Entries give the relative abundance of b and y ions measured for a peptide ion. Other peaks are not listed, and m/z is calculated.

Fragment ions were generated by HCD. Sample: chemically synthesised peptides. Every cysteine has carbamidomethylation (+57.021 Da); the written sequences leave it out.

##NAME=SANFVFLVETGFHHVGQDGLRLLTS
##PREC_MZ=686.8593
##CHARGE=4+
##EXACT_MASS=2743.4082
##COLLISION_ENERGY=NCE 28
MZ           INTENSITY    ion
106.0499     207          y1+
159.0764     6352         b2+
207.0975     1421         y2+
273.1194     3117         b3+
420.1878     2311         b4+
519.2562     756          b5+
579.9725     552          y16+++
589.3668     440          y5+
622.9868     294          y17+++
624.3127     256          b17+++
648.3569     1105         y12++
656.0095     1590         y18+++
666.3246     921          b6+
693.7042     1959         y19+++
716.8864     1738         y13++
742.7271     3559         y20+++
759.4723     2541         y7+
775.7499     2529         y21+++
779.4086     999          b7+
790.4206     1152         y14++
793.8912     229          b14++
818.9313     3574         y15++
824.7726     932          y22+++
862.7870     760          y23+++
869.4552     6708         y16++
874.4993     1074         y8+
880.4625     579          b24+++
933.9765     9359         y17++
983.5107     9999         y18++
1002.5579    315          y9+
1040.0527    5161         y19++
1059.5793    2018         y10+
1113.5869    6601         y20++
1158.6477    879          y11+
1163.1211    2007         y21++
1295.7067    666          y12+
1432.7655    302          y13+
$$$$

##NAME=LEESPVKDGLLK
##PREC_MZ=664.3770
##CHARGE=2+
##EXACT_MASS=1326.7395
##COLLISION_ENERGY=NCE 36
MZ           INTENSITY    ion
147.1128     3855         y1+
243.1339     9999         b2+
260.1969     1977         y2+
372.1765     1595         b3+
430.3024     3081         y4+
435.2764     3418         y8++
478.7924     2964         y9++
543.3137     718          y10++
545.3293     2489         y5+
607.8350     1348         y11++
673.4243     3440         y6+
772.4927     1267         y7+
869.5455     7787         y8+
955.4731     735          b9+
956.5775     4167         y9+
1068.5571    1432         b10+
1085.6201    3010         y10+
$$$$

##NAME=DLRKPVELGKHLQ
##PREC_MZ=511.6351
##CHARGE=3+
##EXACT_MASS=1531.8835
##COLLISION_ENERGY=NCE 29
MZ           INTENSITY    ion
147.0764     9741         y1+
229.1183     558          b2+
257.1608     150          b4++
260.1605     4061         y2+
263.1608     179          y4++
291.6715     197          y5++
305.6872     591          b5++
348.2136     2149         y6++
355.2214     2893         b6++
385.2194     672          b3+
397.2194     2300         y3+
412.7349     1273         y7++
419.7427     3065         b7++
476.2847     3747         b8++
504.7955     435          b9++
510.7955     1178         y9++
513.3143     2297         b4+
525.3143     703          y4+
568.8430     2187         b10++
582.3358     5945         y5+
610.3671     435          b5+
637.3724     2429         b11++
652.8935     679          y11++
693.9144     9999         b12++
695.4199     4729         y6+
709.4355     1230         b6+
824.4625     2944         y7+
838.4781     1259         b7+
923.5309     447          y8+
1136.6786    425          b10+
$$$$

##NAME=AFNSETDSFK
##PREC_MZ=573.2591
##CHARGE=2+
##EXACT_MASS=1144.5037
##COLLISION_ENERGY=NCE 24
MZ           INTENSITY    ion
147.1128     282          y1+
219.1128     4536         b2+
294.1812     220          y2+
333.1557     926          b3+
381.2133     502          y3+
407.1849     100          y7++
420.1878     360          b4+
464.2064     1217         y8++
496.2402     450          y4+
537.7405     1240         y9++
549.2303     160          b5+
597.2878     1597         y5+
650.2780     39           b6+
726.3304     1656         y6+
765.3050     56           b7+
813.3625     4094         y7+
852.3370     26           b8+
927.4054     9999         y8+
999.4054     36           b9+
1074.4739    178          y9+
$$$$

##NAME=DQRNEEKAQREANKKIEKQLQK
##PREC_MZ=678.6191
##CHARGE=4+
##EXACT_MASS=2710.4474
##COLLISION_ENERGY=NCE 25
MZ           INTENSITY    ion
147.1128     1728         y1+
275.1714     828          y2+
443.7715     1098         y7++
507.8189     2313         y8++
516.3140     774          y4+
566.6153     1819         b14+++
609.3137     9999         b15+++
644.4090     831          y5+
690.0225     2092         b17+++
692.8318     713          b11++
728.3504     708          b12++
732.7208     607          b18+++
772.3220     1055         b6+
773.4516     1705         y6+
775.4070     818          b19+++
813.1017     2297         b20+++
823.4612     867          y20+++
849.4193     3388         b14++
855.7879     4868         b21+++
886.5356     3305         y7+
$$$$

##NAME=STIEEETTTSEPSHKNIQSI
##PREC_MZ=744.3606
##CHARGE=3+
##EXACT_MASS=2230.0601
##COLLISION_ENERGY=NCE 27
MZ           INTENSITY    ion
189.0870     2189         b2+
219.1339     301          y2+
347.1925     348          y3+
431.2137     748          b4+
512.2827     411          y9++
620.3200     428          y11++
721.3677     532          y13++
771.8915     3042         y14++
836.4128     2597         y15++
900.9341     6689         y16++
965.4554     9999         y17++
1021.9975    4023         y18++
1023.5582    1529         y9+
$$$$

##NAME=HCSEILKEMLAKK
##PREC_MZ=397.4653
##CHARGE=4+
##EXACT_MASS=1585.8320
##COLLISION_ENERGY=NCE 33
MZ           INTENSITY    ion
147.1128     9999         y1+
173.6261     337          y3++
275.2078     3442         y2+
298.0968     6371         b2+
346.2449     4746         y3+
385.1289     2632         b3+
424.2571     2246         y7++
459.3289     1828         y4+
480.7992     1422         y8++
499.2422     4372         b8++
514.1714     7094         b4+
537.3412     310          y9++
564.7625     373          b9++
590.3694     1640         y5+
627.2555     2949         b5+
645.3785     612          y11++
719.4120     3474         y6+
740.3396     2732         b6+
847.5070     1296         y7+
868.4346     986          b7+
$$$$

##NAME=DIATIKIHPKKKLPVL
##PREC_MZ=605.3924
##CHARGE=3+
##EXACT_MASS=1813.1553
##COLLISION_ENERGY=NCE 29
MZ           INTENSITY    ion
132.1019     6445         y1+
229.1183     9999         b2+
231.1703     983          y2+
300.1554     2281         b3+
328.2231     3078         y3+
401.2031     1011         b4+
446.7662     1119         b8++
461.8260     8446         y8++
650.9450     1726         y11++
697.4971     1616         y6+
707.4871     4616         y12++
743.9771     1566         b13++
758.0109     8749         y13++
892.5251     2065         b8+
922.6448     5004         y8+
1059.7037    1177         y9+
$$$$

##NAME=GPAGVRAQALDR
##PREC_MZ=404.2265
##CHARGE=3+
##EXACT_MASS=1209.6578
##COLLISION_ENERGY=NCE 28
MZ           INTENSITY    ion
155.0815     1197         b2+
175.1190     594          y1+
226.1186     260          b3+
269.6584     11           b6++
283.1401     48           b4+
290.1459     58           y2+
403.2299     104          y3+
415.2356     205          y7++
464.7698     412          y8++
474.2671     177          y4+
493.2805     4389         y9++
528.7991     9999         y10++
577.3254     144          y11++
602.3256     62           y5+
673.3628     183          y6+
808.4424     10           b9+
829.4639     16           y7+
$$$$

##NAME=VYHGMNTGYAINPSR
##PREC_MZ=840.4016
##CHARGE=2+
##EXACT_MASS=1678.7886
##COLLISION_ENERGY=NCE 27
MZ           INTENSITY    ion
175.1190     939          y1+
359.2037     1038         y3+
400.1979     2595         b3+
702.3028     926          b6+
709.3357     9999         y13++
709.8297     2309         b13++
790.8674     1949         y14++
820.4312     1005         y7+
877.4526     1417         y8+
978.5003     1377         y9+
1092.5432    1986         y10+
1223.5837    1466         y11+
1280.6052    5068         y12+
$$$$

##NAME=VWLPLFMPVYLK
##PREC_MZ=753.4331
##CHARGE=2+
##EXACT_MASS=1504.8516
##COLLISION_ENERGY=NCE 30
MZ           INTENSITY    ion
147.1128     492          y1+
286.1550     9999         b2+
399.2391     532          b3+
423.2602     1332         y3+
554.3172     2385         y9++
619.3813     3623         y5+
750.4219     1532         y6+
897.4903     2744         y7+
1010.5743    1192         y8+
1107.6271    8339         y9+
1220.7112    912          y10+
$$$$

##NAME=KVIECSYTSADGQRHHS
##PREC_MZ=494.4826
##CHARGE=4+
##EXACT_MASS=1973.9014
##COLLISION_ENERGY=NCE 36
MZ           INTENSITY    ion
106.0499     1177         y1+
228.1707     422          b2+
235.6523     235          b4++
243.1088     2121         y2+
315.6676     338          b5++
332.1532     123          y9+++
341.2547     1016         b3+
361.1781     1837         y6++
365.8357     416          y10+++
380.1677     314          y3+
418.6915     1047         y7++
420.1902     95           y11+++
454.2101     3393         y8++
470.2973     1677         b4+
497.7261     6415         y9++
536.2688     1172         y4+
548.2499     9999         y10++
629.7816     1800         y11++
656.2979     131          b12++
673.2976     847          y12++
717.3600     2451         b6+
721.3488     748          y6+
836.3758     468          y7+
880.4233     385          b7+
907.4129     272          y8+
994.4449     140          y9+
$$$$

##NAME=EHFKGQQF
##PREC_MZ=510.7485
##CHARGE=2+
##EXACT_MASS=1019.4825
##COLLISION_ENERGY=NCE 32
MZ           INTENSITY    ion
166.0863     4387         y1+
267.1088     9999         b2+
294.1448     2092         y2+
364.1797     2451         b6++
414.1772     3213         b3+
422.2034     232          y3+
428.2090     1322         b7++
446.2272     4621         y7++
479.2249     998          y4+
542.2722     385          b4+
599.2936     1120         b5+
607.3198     3349         y5+
727.3522     2467         b6+
754.3882     9257         y6+
855.4108     937          b7+
891.4471     247          y7+
$$$$